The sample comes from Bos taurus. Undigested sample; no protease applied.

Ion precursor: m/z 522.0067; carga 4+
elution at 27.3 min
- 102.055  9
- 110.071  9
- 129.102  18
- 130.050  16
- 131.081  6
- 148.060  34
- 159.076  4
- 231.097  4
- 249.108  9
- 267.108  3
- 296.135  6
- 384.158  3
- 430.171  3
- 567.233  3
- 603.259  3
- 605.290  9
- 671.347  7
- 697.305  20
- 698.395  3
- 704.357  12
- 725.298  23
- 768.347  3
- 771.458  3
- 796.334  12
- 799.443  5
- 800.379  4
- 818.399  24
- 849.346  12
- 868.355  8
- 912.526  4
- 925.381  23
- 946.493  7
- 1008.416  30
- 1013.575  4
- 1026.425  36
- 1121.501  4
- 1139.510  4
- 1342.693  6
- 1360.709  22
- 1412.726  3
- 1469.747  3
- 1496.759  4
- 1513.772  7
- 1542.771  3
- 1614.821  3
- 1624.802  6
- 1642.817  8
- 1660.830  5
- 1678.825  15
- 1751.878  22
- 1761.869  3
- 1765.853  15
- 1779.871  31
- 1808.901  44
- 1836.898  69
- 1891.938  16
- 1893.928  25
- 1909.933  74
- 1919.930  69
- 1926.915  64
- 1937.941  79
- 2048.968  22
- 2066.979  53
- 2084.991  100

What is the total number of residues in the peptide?
The peptide has 18 residues.

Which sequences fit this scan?
GTHEYHAETIKNVREATE
Estimated confidence: secure, 99%

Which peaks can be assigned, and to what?
parent+ = 2084.991, b17+ = 1937.941, b16+ = 1836.898, b17-H2O+ = 1919.930, y16+ = 1926.915, a16+ = 1808.901, b9+ = 1026.425, y1+ = 148.060, b9-H2O+ = 1008.416, y7+ = 818.399, b8+ = 925.381, b6+ = 725.298, y12+ = 1360.709, a6+ = 697.305, y1-H2O+ = 130.050, b15+ = 1765.853, y6+ = 704.357, b7+ = 796.334, E immonium = 102.055, H immonium = 110.071, y2+ = 249.108, y5+ = 605.290, y14-H2O+ = 1642.817, y8+ = 946.493, b3+ = 296.135, y12-H2O+ = 1342.693, a2+ = 131.081, y14+ = 1660.830, b10+ = 1139.510, b2+ = 159.076, y2-H2O+ = 231.097, b10-H2O+ = 1121.501, internal HEYH = 567.233, internal HE = 267.108, internal HEY = 430.171

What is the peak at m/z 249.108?
mz=249.108; ion=y2+; description=the last 2 residues (TE), charge 1+

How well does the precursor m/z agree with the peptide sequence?
Calculated m/z: 522.0054; error: +2.6 ppm.

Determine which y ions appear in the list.
y1, y2, y5, y6, y7, y8, y12, y14 and y16.